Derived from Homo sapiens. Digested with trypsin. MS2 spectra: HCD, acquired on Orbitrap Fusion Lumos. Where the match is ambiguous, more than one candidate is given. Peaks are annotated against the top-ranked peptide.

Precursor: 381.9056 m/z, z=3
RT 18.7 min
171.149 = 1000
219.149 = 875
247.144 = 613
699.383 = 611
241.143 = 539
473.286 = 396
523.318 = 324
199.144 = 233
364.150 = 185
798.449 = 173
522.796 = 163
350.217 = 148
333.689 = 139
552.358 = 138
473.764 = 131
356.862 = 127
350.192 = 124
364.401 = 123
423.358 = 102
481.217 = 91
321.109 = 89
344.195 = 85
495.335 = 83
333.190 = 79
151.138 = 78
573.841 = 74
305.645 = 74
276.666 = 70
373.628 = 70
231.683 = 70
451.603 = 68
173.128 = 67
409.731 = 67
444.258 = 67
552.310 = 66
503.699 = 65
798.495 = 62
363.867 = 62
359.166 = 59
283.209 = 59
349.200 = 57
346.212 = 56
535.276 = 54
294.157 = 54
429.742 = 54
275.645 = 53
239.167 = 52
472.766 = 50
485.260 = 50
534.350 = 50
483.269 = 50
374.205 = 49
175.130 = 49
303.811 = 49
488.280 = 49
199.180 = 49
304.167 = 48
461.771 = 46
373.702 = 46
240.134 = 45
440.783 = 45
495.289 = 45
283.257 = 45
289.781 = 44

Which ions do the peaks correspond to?
151.138 (y1); 171.149 (a2); 199.144 (b2); 239.167 (y4-H2O 2+); 283.257 (y2); 304.167 (internal-VFG); 346.212 (b3); 350.217 (y6 2+); 473.286 (y8 2+); 488.280 (b9-H2O 2+); 495.335 (y4); 534.350 (y5-H2O); 552.358 (y5); 798.495 (y7)

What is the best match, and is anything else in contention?
VVFVFGPDK[Label:2H(4)]K[Label:2H(4)]
Confidence: confident, 99%

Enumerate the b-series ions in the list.
b2 and b3.

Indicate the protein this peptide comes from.
Peroxiredoxin-6 (PRDX6, P30041), residues 133 to 142.

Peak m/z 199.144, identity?
That peak, m/z 199.144, is b2: the first 2 residues (VV), charge 1+.

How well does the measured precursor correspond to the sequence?
The calculated m/z equals 381.9053; accordingly, the error equals +0.9 ppm.